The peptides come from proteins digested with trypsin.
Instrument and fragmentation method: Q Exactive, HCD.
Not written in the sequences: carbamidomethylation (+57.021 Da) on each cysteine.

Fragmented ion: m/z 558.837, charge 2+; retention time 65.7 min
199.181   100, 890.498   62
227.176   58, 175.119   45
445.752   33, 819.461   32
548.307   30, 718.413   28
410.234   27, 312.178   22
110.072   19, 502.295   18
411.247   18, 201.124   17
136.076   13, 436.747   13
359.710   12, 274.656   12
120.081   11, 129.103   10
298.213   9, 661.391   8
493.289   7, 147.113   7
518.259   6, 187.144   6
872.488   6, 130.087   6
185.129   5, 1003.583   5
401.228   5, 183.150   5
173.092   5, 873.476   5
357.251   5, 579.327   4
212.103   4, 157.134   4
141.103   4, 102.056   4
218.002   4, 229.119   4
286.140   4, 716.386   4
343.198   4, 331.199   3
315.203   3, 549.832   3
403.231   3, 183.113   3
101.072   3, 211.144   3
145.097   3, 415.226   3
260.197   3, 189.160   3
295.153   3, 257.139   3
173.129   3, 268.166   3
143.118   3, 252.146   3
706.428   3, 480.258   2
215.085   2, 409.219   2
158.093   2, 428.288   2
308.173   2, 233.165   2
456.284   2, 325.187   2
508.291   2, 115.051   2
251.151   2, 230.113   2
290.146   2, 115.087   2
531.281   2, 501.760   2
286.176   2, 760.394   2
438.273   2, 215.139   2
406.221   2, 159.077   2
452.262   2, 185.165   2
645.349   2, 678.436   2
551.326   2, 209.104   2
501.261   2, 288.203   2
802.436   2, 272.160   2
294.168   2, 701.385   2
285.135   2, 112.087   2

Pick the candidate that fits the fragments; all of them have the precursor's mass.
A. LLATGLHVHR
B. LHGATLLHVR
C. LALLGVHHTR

(A)
Matched b and y ions: 18 for A, 8 for B and 7 for C.

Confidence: 0.99
Annotation: 199.181 a2, 890.498 y8, 227.176 b2, 175.119 y1, 445.752 y8^2, 819.461 y7, 548.307 y4, 718.413 y6, 410.234 y7^2, 312.178 y2, 110.072 imm H, 502.295 y9^2, 411.247 y3, 436.747 y8-H2O^2, 359.710 y6^2, 298.213 b3, 661.391 y5, 493.289 y9-H2O^2, 872.488 y8-H2O, 185.129 internal LA, 1003.583 y9, 401.228 y7-H2O^2, 173.092 internal AT, 873.476 y8-NH3, 212.103 internal ATG-H2O, 157.134 internal LA-CO, 343.198 internal LATG, 331.199 y5^2, 549.832 precursor-H2O^2, 145.097 internal AT-CO, 295.153 y2-NH3, 268.166 internal LAT-H2O, 706.428 b7, 409.219 internal TGLH, 158.093 y1-NH3, 428.288 a5, 308.173 internal GLH, 456.284 b5, 251.151 internal LH, 230.113 internal ATG, 531.281 y4-NH3, 286.176 internal LAT, 438.273 b5-H2O, 159.077 internal TG, 678.436 a7, 802.436 y7-NH3, 272.160 internal TGL, 294.168 y2-H2O, 701.385 y6-NH3, 112.087 imm R-NH3